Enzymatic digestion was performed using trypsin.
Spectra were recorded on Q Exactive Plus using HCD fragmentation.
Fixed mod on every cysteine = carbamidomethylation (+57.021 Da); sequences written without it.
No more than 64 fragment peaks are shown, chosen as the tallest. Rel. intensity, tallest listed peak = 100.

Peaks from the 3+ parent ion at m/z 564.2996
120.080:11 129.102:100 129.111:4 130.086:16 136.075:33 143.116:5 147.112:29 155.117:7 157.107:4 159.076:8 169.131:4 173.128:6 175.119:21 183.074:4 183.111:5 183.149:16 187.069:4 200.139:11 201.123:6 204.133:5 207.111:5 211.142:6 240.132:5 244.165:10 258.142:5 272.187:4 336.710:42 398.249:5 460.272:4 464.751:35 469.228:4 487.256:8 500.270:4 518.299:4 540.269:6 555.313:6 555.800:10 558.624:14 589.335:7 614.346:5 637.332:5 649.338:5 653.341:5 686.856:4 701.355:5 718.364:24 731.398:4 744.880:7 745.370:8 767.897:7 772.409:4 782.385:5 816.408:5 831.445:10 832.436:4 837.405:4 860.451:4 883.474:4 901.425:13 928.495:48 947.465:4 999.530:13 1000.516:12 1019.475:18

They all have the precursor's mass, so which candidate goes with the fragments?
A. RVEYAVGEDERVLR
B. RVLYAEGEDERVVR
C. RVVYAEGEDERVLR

Candidate C.

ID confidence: very high
Interpreted peaks: y1 = 175.12; y4 2+ = 272.19; y5 2+ = 336.71; y8 2+ = 487.26; y12 2+ = 718.36; y13 2+ = 767.90; b4 = 518.30; b5 = 589.34; b9 = 1019.48; y1-H2O = 157.11; b2-NH3 2+ = 120.08; b6-NH3 = 701.36; p-NH3 3+ = 558.62; Y immonium = 136.08